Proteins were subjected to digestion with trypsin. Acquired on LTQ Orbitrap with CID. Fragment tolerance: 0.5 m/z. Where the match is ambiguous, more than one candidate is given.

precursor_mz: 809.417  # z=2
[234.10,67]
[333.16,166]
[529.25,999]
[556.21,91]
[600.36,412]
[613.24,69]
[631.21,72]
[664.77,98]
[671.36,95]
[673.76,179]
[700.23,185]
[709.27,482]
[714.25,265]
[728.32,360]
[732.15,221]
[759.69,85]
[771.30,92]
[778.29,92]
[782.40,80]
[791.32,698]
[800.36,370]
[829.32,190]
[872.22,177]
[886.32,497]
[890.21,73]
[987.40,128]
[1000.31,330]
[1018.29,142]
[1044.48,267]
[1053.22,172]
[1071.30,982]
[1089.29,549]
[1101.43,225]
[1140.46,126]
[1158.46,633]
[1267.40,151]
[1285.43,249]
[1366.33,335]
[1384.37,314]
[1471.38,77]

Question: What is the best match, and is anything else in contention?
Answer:
1. VTAGMGGGTGTGAAPVVSK: 99%

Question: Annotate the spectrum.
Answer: y2 at 234.10, y3 at 333.16, y5 at 529.25, b7-H2O at 556.21, y6 at 600.36, b8-H2O at 613.24, b8 at 631.21, y16-H2O²⁺ at 664.77, y7 at 671.36, y16²⁺ at 673.76, y17-H2O²⁺ at 700.23, y17²⁺ at 709.27, b9-H2O at 714.25, y8 at 728.32, b9 at 732.15, y18²⁺ at 759.69, b10-H2O at 771.30, precursor-H2O²⁺ at 800.36, y9 at 829.32, b11-H2O at 872.22, y10 at 886.32, b11 at 890.21, y11 at 987.40, b13-H2O at 1000.31, b13 at 1018.29, y12 at 1044.48, b14-H2O at 1071.30, b14 at 1089.29, y13 at 1101.43, y14-H2O at 1140.46, y14 at 1158.46, b16-H2O at 1267.40, b16 at 1285.43, b18 at 1471.38

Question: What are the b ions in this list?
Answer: b8, b9, b11, b13, b14, b16 and b18.

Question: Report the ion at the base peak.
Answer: The signal at m/z 529.25 is annotated y5: the last 5 residues (PVVSK), charge 1+.

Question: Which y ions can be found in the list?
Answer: y2, y3, y5, y6, y7, y8, y9, y10, y11, y12, y13, y14, y16, y17 and y18.

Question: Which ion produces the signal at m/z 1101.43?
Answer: You are looking at y13 at m/z 1101.43, which corresponds to the last 13 residues (GGTGTGAAPVVSK), charge 1+.